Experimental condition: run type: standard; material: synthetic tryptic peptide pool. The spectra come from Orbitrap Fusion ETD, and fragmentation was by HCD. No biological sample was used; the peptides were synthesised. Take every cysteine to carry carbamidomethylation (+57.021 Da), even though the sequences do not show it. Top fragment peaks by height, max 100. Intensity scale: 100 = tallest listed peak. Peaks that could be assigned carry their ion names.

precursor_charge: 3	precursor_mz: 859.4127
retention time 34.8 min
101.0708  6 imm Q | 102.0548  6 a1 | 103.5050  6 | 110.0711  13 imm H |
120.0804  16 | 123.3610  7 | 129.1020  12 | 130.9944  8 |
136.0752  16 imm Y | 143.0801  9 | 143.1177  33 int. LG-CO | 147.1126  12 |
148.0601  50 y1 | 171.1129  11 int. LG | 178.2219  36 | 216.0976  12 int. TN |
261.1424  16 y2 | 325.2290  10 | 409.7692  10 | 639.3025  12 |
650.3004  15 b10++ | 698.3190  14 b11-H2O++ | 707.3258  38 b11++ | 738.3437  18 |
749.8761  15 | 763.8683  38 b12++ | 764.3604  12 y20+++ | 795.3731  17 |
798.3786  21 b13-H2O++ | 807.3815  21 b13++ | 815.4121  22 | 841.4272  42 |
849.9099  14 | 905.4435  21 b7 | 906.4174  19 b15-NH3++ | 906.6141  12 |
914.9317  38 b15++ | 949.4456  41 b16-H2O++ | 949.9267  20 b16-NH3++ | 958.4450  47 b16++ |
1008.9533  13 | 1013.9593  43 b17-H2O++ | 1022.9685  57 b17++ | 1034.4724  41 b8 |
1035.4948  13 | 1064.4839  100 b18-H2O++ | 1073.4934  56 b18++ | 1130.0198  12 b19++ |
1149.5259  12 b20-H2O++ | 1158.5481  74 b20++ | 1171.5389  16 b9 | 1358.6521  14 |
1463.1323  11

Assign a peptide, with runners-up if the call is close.
ERLDYVEEHQNLSTNSETLGIE
Conf.: very high, 99%
Next best: none in contention